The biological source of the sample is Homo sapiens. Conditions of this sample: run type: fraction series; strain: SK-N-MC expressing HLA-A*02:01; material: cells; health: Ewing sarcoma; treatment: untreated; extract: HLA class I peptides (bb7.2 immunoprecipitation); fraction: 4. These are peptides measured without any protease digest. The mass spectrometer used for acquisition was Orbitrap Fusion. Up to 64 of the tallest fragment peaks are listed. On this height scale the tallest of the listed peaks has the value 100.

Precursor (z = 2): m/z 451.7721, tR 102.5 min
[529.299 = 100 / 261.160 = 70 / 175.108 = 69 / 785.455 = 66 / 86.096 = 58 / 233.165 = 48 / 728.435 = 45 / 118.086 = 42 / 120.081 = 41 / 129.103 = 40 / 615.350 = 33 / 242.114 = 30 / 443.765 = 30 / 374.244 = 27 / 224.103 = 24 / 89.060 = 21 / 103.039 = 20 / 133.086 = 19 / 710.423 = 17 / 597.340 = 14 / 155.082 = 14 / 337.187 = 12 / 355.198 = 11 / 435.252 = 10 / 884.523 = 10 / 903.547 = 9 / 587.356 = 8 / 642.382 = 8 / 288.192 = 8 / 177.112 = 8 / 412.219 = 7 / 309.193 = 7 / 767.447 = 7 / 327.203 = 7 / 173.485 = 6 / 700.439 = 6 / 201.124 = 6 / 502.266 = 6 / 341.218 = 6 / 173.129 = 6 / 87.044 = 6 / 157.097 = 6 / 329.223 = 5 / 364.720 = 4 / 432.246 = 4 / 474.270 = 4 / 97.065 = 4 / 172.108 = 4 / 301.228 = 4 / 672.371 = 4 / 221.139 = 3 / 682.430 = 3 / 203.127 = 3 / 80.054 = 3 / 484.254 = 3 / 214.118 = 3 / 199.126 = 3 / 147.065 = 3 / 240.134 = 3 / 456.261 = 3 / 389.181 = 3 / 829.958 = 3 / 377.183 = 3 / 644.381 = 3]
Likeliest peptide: FLLPLSGGV (confidence 0.99)
Modified residues: none; Calculated monoisotopic mass: 901.5273 Da; Backbone bonds with an ion: 5 of 8; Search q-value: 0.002; Source protein: Glutamine-dependent NAD(+) synthetase (NADSYN1, Q6IA69); Position in protein: 352-360; Residues whose order the peaks leave open: F1-L2, L5-G7
Peak identities:
529.30,y6
261.16,b2
175.11,y2
785.46,b8
86.10,imm. L/I
233.17,a2
728.44,b7
118.09,y1
120.08,imm. F
374.24,b3
710.42,b7-H2O
355.20,internal-PLSG
642.38,y7
412.22,internal-PLSGG
767.45,b8-H2O
700.44,a7
201.12,internal-LS
173.13,internal-LS-CO
157.10,y2-H2O
432.25,y5
214.12,y3-H2O